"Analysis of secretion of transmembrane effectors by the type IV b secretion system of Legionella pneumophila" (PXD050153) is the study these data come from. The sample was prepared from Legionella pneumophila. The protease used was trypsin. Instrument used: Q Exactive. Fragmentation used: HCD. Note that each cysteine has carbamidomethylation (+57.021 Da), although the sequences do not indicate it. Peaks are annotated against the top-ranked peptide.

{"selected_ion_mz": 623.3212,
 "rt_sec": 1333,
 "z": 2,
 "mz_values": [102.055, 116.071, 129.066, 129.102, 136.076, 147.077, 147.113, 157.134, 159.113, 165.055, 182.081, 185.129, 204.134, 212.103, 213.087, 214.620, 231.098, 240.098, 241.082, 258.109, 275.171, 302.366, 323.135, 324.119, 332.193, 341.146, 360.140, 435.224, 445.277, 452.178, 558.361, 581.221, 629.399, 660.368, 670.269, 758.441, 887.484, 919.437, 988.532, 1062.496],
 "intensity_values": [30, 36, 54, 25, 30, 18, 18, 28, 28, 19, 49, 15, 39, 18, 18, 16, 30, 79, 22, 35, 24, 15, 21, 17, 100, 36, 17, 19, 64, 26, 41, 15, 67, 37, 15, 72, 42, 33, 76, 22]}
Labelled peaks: 147.11 = y_1 +K, 204.13 = y_2 +G, 275.17 = y_3 +A, 332.19 = y_4 +G, 445.28 = y_5 +L, 558.36 = y_6 +L, 629.40 = y_7 +A, 758.44 = y_8 +E, 887.48 = y_9 +E, 988.53 = y_10 +T, 258.11 = b_2 +EQ, 129.10 = y_1-H2O, 240.10 = b_2-H2O, 241.08 = b_2-NH3, 341.15 = b_3-H2O, 670.27 = b_6-H2O, 102.06 = a_1, 129.07 = internal GA, 157.13 = internal AL-CO, 185.13 = internal AL, 213.09 = internal TE-H2O, 231.10 = internal TE, 360.14 = internal TEE
Sequence: EQTEEALLGAGK
Estimated probability: 0.99
Other possibilities: none close
Formula: C52H88N14O21 | Calculated monoisotopic mass: 1244.6248 Da | Bonds covered: 10 of 11 | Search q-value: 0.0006 | Precursor neutral mass: 1244.628 Da